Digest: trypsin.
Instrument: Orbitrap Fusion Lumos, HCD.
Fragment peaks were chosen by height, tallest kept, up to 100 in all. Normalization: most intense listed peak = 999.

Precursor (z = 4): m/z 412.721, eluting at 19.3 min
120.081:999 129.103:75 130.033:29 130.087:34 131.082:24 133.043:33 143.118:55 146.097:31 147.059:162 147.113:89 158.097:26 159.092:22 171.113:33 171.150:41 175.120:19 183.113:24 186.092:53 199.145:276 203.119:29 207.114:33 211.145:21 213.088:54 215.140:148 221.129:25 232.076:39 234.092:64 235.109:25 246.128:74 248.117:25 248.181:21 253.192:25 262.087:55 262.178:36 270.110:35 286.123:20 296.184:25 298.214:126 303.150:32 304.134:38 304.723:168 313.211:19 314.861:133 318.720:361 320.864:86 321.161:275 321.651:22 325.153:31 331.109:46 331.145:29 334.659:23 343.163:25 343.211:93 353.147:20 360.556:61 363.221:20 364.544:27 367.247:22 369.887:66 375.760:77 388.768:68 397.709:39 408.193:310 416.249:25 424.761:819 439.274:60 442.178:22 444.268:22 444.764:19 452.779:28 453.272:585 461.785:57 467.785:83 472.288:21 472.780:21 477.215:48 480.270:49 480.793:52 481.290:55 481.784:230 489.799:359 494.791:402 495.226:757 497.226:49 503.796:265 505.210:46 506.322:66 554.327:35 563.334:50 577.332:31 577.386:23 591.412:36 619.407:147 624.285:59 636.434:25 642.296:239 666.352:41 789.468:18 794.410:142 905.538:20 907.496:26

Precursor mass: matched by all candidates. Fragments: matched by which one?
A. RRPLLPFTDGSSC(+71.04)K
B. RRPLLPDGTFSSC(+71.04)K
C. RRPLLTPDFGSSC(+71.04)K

RRPLLPDGTFSSC(+71.04)K, listed as B. Matches among the b and y ions: 12 for A, 18 for B and 11 for C.

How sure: high
Annotated peaks:
* 120.081 = F immonium
* 424.761 = b7^2+
* 495.226 = y4
* 453.272 = b8^2+
* 494.791 = b9-H2O^2+
* 318.720 = b5^2+
* 408.193 = y3
* 321.161 = y2
* 503.796 = b9^2+
* 642.296 = y5
* 619.407 = b5-NH3
* 147.113 = y1
* 129.103 = y1-H2O
* 506.322 = b4-NH3
* 234.092 = internal SC(+71.04)-CO
* 624.285 = y5-H2O
* 262.087 = internal SC(+71.04)
* 213.088 = internal PD
* 477.215 = y4-H2O
* 304.134 = y2-NH3
* 262.178 = b4^2+
* 270.110 = internal PDG
* 130.087 = y1-NH3
* 207.114 = internal FS-CO
* 303.150 = y2-H2O
* 577.332 = b10^2+
* 636.434 = b5
* 248.117 = y4^2+
* 235.109 = internal FS
* 296.184 = b2-NH3
* 416.249 = b7-NH3^2+
* 367.247 = b6^2+
* 321.651 = y5^2+
* 444.268 = b8-H2O^2+
* 211.145 = internal PL
* 905.538 = b8
* 175.120 = b4^3+
* 313.211 = b2